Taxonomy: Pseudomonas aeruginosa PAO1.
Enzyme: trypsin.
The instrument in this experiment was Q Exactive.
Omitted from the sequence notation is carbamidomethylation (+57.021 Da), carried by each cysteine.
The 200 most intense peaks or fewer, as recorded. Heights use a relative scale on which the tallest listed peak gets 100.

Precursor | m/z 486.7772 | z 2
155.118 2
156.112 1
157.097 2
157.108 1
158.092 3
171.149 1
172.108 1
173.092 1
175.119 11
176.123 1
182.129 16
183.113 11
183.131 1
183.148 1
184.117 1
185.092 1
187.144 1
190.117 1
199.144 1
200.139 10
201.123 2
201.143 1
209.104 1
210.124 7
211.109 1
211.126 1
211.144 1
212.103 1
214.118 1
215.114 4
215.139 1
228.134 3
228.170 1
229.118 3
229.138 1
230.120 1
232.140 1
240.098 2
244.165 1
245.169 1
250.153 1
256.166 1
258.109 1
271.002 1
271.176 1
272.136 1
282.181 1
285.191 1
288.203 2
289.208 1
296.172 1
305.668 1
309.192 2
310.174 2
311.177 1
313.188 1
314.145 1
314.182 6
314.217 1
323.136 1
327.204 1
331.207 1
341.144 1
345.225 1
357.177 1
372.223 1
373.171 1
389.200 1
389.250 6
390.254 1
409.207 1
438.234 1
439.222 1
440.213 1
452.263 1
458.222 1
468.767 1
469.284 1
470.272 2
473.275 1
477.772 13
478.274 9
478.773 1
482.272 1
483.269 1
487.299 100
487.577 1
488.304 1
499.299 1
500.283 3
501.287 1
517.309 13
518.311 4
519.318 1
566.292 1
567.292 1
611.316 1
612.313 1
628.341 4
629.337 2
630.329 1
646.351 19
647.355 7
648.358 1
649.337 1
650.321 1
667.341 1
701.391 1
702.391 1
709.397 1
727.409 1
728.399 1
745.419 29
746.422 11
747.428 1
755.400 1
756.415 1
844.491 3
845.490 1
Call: QVVEQTIR
Estimated confidence: near certain
Not ruled out: none
Theoretical neutral mass: 971.5400 Da
Explained intensity: 53%
Backbone bonds with an ion: 7 of 7
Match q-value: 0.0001
Measured neutral mass: 971.540 Da
Order not shown by the fragments: none
Fragment matches:
y1 175.119
y2 288.203
y3 389.250
y4 517.309
y5 646.351
y6 745.419
y7 844.491
b2 228.134
b3 327.204
y1-H2O 157.108
y1-NH3 158.092
y2-NH3 271.176
y3-NH3 372.223
y4-H2O 499.299
y4-NH3 500.283
y4-H2O++ 250.153
y5-H2O 628.341
y6-H2O 727.409
y6-NH3 728.399
b2-H2O 210.124
b2-NH3 211.109
b3-H2O 309.192
b3-NH3 310.174
b4-H2O 438.234
b4-NH3 439.222
b5-H2O 566.292
b6-H2O 667.341
a2 200.139
parent-H2O++ 477.772
int(VV-CO) 171.149
int(TI-CO) 187.144
int(VV) 199.144
int(VE-CO) 201.123
int(TI) 215.139
int(VE) 229.118
int(EQ-H2O) 240.098
int(EQ) 258.109
int(VEQ) 357.177
int(VEQT) 458.222
y1 iso1 176.123
a2 iso1 201.143
b2-H2O iso1 211.126
b2 iso1 229.138
int(VE) iso1 230.120
y2 iso1 289.208
b3-NH3 iso1 311.177
y3 iso1 390.254
parent-H2O++ iso1 478.274
parent-H2O++ iso2 478.773
y4-NH3 iso1 501.287
y4 iso1 518.311
y4 iso2 519.318
b5-H2O iso1 567.292
y5 iso1 647.355
y5 iso2 648.358
y6 iso1 746.422
y6 iso2 747.428
y7 iso1 845.490